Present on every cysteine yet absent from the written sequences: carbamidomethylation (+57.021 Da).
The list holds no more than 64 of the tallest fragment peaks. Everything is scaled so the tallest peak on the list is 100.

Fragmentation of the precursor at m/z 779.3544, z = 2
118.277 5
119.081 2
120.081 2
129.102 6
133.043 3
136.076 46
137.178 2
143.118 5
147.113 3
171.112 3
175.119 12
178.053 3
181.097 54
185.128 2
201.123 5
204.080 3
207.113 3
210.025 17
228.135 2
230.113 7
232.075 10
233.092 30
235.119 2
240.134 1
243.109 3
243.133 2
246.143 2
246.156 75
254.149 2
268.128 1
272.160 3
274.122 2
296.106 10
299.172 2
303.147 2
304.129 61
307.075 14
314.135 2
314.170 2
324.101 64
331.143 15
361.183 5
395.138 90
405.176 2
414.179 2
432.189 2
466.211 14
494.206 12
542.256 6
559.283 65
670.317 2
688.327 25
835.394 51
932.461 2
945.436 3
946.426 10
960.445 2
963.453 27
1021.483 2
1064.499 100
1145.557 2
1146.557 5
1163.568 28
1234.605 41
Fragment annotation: 175.119: y1+ +R, 246.156: y2+ +A, 361.183: y3+ +D, 559.283: y5+ +PT, 688.327: y6+ +E, 835.394: y7+ +F, 963.453: y8+ +Q, 1064.499: y9+ +T, 1163.568: y10+ +V, 1234.605: y11+ +A, 324.101: b2+ +YC, 395.138: b3+ +A, 494.206: b4+ +V, 542.256: y5-NH3+, 670.317: y6-H2O+, 945.436: y8-H2O+, 946.426: y8-NH3+, 1145.557: y10-H2O+, 296.106: a2+, 466.211: a4+, 143.118: int(AV-CO), 171.112: int(AV), 201.123: int(VT), 204.080: int(CA-CO), 230.113: int(TQ), 232.075: int(CA), 254.149: int(AVT-H2O), 272.160: int(AVT), 314.135: int(PTD), 331.143: int(CAV), 405.176: int(QFE), 432.189: int(CAVT), 120.081: F immonium, 133.043: C(cam) immonium, 136.076: Y immonium
Assignment: YCAVTQFEPTDAR
Estimated confidence: 0.99
Modifications: only the fixed ones
Formula: C67H100N18O23S
Intensity explained: 76%
Observed mass: 1556.694 Da
Order not fixed by the main ion series: Y1-C2, P9-T10

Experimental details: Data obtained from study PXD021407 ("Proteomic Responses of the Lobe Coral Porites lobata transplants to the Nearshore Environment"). Biological source: Porites lobata. Sample details: material: coral fragment; extract: host S9 post-mitochondrial protein fraction, tryptic digest. The peptides come from proteins digested with trypsin. Fragmentation by HCD; spectra measured on Q Exactive.